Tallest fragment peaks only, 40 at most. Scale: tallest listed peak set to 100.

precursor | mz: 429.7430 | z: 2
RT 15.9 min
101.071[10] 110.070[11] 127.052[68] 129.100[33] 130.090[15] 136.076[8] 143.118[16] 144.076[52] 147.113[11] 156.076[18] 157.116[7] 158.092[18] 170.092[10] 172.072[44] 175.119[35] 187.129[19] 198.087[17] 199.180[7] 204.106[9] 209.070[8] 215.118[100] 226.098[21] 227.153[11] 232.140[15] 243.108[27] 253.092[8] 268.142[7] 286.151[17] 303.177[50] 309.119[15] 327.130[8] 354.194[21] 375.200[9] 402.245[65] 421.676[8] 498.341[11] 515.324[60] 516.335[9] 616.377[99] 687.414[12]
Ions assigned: 175.119 -> y1; 232.140 -> y2; 303.177 -> y3; 402.245 -> y4; 515.324 -> y5; 616.377 -> y6; 687.414 -> y7; 172.072 -> b1; 243.108 -> b2; 158.092 -> y1-NH3; 286.151 -> y3-NH3; 327.130 -> b3-NH3; 144.076 -> a1
Peptide: [Carbamidomethyl]-NATLVAGR (90%)
Modifications: carbamidomethylation on the N-terminus | Chemical formula: C35H63N13O12 | Calculated mass: 857.4719 Da | Error: -0.5 ppm | Share of listed intensity explained: 51% | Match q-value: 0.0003 | Protein's organism: Homo sapiens | Precursor neutral mass: 857.471 Da | Residues whose order the peaks leave open: none

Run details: The biological source of the sample is Homo sapiens. The study maps the protein interaction partners of the poorly characterised human protein C3orf33. U2OS cells stably expressing C3orf33 with an N-terminal or C-terminal 3xFlag tag were used for anti-Flag affinity purification followed by mass spectrometry. The sample: strain: U2OS; material: cells; genotype: stable expression of 3xFlag-tagged C3orf33; treatment: anti-Flag affinity purification; medium: DMEM high glucose with 10% FBS; extract: anti-Flag bead eluate (3xFlag peptide competition). For digestion, trypsin was used. The measurements were made on Q Exactive.